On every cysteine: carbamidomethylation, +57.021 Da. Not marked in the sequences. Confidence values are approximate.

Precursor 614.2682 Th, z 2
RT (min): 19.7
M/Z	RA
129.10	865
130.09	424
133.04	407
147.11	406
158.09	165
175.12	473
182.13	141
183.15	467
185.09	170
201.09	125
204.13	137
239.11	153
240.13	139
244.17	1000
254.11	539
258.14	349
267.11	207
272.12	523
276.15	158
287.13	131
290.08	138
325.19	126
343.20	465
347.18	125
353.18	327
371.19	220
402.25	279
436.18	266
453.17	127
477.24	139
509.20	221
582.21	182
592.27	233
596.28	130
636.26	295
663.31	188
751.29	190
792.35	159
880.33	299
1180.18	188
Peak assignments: 129.10 y1-H2O | 130.09 y1-NH3 | 133.04 imm. C(cam) | 147.11 y1 | 183.15 a2 | 258.14 y2-H2O | 276.15 y2 | 436.18 y3 | 453.17 int(AHED) | 477.24 b4 | 509.20 y8++ | 592.27 b5 | 636.26 y5 | 663.31 b6 | 751.29 y6 | 792.35 b7 | 880.33 y7
Peptide candidates:
  (+26)-LAHEDAECEK | strong
Modified residues: an acetaldehyde adduct on the N-terminus | Precursor error: -1.6 ppm | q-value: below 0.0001 | From protein: ATP-binding cassette sub-family F member 2 (ABCF2, Q9UG63)

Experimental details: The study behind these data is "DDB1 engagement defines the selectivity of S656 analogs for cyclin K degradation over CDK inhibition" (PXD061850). Sample from Homo sapiens. Experimental condition: strain: OCI-AML5; material: cells. Digestion: trypsin. Instrument and fragmentation method: Q Exactive HF, HCD.